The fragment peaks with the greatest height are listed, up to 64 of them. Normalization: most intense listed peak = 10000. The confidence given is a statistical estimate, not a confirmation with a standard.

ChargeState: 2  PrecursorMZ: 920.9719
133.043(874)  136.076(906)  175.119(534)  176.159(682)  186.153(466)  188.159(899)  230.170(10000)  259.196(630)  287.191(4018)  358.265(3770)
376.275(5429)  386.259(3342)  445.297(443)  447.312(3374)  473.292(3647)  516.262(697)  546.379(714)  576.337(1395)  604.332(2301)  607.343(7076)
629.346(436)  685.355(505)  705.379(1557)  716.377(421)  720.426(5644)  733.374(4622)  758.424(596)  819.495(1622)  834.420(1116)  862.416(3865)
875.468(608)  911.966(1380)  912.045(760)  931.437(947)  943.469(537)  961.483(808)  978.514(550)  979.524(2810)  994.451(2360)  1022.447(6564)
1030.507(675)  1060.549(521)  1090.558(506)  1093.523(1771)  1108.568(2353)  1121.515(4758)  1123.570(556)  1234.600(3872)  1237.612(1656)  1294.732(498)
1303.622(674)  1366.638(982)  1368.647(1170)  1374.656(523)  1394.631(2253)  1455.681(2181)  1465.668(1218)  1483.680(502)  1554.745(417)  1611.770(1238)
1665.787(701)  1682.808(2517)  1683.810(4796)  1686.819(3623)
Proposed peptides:
- [+229.1629]-GVSMEEC[+57.0215]VLC[+57.0215]AK[+229.1629], 0.99
Modified residues: a TMT 6/10/11-plex tag on the N-terminus, carbamidomethylation on C7, carbamidomethylation on C10 and a TMT 6/10/11-plex tag on K12
Chemical formula: C71[13C]8H135N17[15N]2O24S3
Monoisotopic mass: 1839.9299 Da
Matched intensity: 78%
Backbone bonds with an ion: 11 of 11
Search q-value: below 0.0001
From protein: Formimidoyltransferase-cyclodeaminase (Ftcd, Q91XD4)
Organism: Mus musculus
Order not fixed by the main ion series: none
Assigned peaks: 376.275 = y1, 447.312 = y2, 607.343 = y3, 720.426 = y4, 819.495 = y5, 979.524 = y6, 1108.568 = y7, 1237.612 = y8, 1368.647 = y9, 1455.681 = y10, 1554.745 = y11, 287.191 = b1, 386.259 = b2, 473.292 = b3, 604.332 = b4, 733.374 = b5, 862.416 = b6, 1022.447 = b7, 1121.515 = b8, 1234.600 = b9, 1394.631 = b10, 1465.668 = b11, 1090.558 = y7-18, 259.196 = a1, 358.265 = a2, 445.297 = a3, 576.337 = a4, 705.379 = a5, 834.420 = a6, 994.451 = a7, 1093.523 = a8, 1366.638 = a10, 911.966 = prec-18^2, 133.043 = imm. C(cam), 230.170 = whole tag

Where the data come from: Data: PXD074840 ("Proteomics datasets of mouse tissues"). Species of origin: Mus musculus. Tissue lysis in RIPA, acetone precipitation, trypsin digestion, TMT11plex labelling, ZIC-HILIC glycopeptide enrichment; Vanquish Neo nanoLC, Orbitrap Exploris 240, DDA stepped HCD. The sample: strain: C57BL/6N; sex: male and female mixed in TMT set. Protease for the digest: trypsin. Run on Orbitrap Exploris 240, fragmented with HCD.